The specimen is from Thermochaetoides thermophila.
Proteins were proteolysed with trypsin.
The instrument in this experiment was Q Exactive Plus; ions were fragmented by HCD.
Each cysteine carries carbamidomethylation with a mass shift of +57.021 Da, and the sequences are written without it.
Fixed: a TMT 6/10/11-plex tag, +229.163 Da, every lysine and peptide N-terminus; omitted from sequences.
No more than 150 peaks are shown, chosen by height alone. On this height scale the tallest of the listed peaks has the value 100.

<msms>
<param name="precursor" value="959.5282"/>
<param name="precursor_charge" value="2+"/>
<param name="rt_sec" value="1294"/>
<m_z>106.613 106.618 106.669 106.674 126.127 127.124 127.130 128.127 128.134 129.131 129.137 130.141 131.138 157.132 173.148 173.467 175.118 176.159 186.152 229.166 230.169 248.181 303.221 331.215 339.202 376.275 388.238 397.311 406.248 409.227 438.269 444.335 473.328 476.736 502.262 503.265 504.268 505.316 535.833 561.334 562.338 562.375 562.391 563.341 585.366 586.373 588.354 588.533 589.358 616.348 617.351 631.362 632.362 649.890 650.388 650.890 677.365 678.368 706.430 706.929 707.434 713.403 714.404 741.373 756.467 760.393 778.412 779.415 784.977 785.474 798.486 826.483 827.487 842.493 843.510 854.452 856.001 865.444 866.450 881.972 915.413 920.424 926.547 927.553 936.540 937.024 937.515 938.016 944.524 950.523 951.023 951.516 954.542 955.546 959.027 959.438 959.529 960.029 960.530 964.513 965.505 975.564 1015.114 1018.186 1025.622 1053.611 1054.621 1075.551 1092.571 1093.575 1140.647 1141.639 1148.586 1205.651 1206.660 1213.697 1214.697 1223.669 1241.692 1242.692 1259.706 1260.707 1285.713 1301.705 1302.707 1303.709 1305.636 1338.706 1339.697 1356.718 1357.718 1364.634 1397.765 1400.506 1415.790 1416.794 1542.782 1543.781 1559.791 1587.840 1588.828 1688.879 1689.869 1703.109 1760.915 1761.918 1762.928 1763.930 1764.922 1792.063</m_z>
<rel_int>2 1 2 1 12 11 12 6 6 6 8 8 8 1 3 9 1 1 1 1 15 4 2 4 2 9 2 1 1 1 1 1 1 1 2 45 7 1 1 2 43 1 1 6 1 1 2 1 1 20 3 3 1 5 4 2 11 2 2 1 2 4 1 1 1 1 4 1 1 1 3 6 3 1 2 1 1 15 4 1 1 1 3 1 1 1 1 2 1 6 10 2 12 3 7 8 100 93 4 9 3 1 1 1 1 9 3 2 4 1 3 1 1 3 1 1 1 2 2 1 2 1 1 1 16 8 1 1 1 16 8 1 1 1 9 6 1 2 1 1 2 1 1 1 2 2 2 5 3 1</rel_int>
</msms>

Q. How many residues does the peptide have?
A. The peptide is 14 residues long.

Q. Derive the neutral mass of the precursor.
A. By the relation M = (m/z − 1.00728) × 2, M is 1917.042 Da.

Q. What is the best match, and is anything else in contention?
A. TGDLPLQVSTN[+0.9840]GEK, almost certain, 99%

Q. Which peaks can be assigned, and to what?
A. reporter = 126.127; reporter = 127.124; reporter = 127.130; reporter = 128.127; reporter = 128.134; reporter = 129.131; reporter = 129.137; reporter = 130.141; reporter = 131.138; whole tag = 230.169; a_1 = 303.221; b_1 = 331.215; int(PLQ) = 339.202; y_1 = 376.275; b_2 = 388.238; int(PLQV) = 438.269; b_3 = 503.265; b_3 isotope = 504.268; y_2 = 505.316; y_3 = 562.338; y_3 isotope = 563.341; a_4 = 588.354; a_4 isotope = 589.358; b_4 = 616.348; b_4 isotope = 617.351; y_4 = 677.365; y_4 isotope = 678.368; b_5 = 713.403; b_5 isotope = 714.404; y_5 = 778.412; y_5 isotope = 779.415; a_6 = 798.486; b_6 = 826.483; b_6 isotope = 827.487; y_6 = 865.444; y_6 isotope = 866.450; a_7 = 926.547; a_7 isotope = 927.553; b_7-H2O = 936.540; b_7-NH3 = 937.515; precursor-H2O++ = 950.523; precursor-NH3++ = 951.023; precursor-NH3++ isotope = 951.516; b_7 = 954.542; b_7 isotope = 955.546; precursor++ = 959.529; precursor++ isotope = 960.029; precursor++ 2nd isotope = 960.530; y_7 = 964.513; a_8 = 1025.622; b_8 = 1053.611; b_8 isotope = 1054.621; y_8-NH3 = 1075.551; y_8 = 1092.571; y_8 isotope = 1093.575; b_9 = 1140.647; y_9 = 1205.651; y_9 isotope = 1206.660; a_10 = 1213.697; a_10 isotope = 1214.697; b_10-H2O = 1223.669; b_10 = 1241.692; b_10 isotope = 1242.692; y_10 = 1302.707; y_10 isotope = 1303.709; b_11-H2O = 1338.706; b_11 = 1356.718; b_11 isotope = 1357.718; y_11 = 1415.790; y_11 isotope = 1416.794; b_13 = 1542.782; b_13 isotope = 1543.781; y_13 = 1587.840

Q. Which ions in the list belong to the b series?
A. b1, b2, b3, b4, b5, b6, b7, b8, b9, b10, b11 and b13.